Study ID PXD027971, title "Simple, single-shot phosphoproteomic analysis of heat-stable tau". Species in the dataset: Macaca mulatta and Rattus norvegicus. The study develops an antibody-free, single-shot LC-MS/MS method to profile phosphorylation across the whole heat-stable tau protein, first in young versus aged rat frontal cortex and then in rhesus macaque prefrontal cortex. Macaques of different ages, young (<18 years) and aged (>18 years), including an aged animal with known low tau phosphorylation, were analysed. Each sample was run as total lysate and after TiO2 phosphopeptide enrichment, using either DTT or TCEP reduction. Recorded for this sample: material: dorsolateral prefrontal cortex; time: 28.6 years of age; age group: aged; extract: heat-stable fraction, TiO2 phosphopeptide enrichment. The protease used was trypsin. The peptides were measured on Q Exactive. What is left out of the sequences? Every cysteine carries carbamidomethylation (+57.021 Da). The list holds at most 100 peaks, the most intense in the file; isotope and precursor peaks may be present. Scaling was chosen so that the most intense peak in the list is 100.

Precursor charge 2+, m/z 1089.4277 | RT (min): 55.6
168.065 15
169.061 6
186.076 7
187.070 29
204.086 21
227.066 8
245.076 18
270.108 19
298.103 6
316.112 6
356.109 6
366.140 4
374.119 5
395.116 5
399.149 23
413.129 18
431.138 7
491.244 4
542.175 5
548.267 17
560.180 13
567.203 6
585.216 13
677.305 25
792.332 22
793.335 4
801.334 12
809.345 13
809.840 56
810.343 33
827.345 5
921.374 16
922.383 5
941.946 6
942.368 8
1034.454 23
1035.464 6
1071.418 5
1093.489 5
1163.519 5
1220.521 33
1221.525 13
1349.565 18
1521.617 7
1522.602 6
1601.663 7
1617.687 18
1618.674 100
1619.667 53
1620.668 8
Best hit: EDEGEPGDEGQ(+0.98)LEDEGSQEK - 98%
Mods: deamidation on Q11 | Chemical formula: C85H128N22O45 | Mass error: +0.2 ppm | Explained intensity: 84% | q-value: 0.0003 | Residues the ladder does not order: E1-D2, G7-D8, S17-K20
Assigned peaks: 169.061 internal EG-18 | 187.070 internal EG | 227.066 b2-18 | 245.076 b2 | 270.108 internal PGD | 298.103 internal EGE-18 | 316.112 internal EGE | 356.109 b3-18 | 374.119 b3 | 399.149 internal EPGD | 413.129 b4-18 | 431.138 b4 | 491.244 y4 | 542.175 b5-18 | 548.267 y5 | 560.180 b5 | 585.216 internal PGDEGQ(+0.98) | 677.305 y6 | 792.332 y7 | 793.335 y7 M+1 | 801.334 y15-17(2+) | 809.840 y15(2+) | 810.343 y15(2+) M+1 | 921.374 y8 | 922.383 y8 M+1 | 1034.454 y9 | 1035.464 y9 M+1 | 1163.519 y10 | 1220.521 y11 | 1221.525 y11 M+1 | 1349.565 y12 | 1521.617 y14 | 1601.663 y15-17 | 1618.674 y15 | 1619.667 y15 M+1 | 1620.668 y15 M+2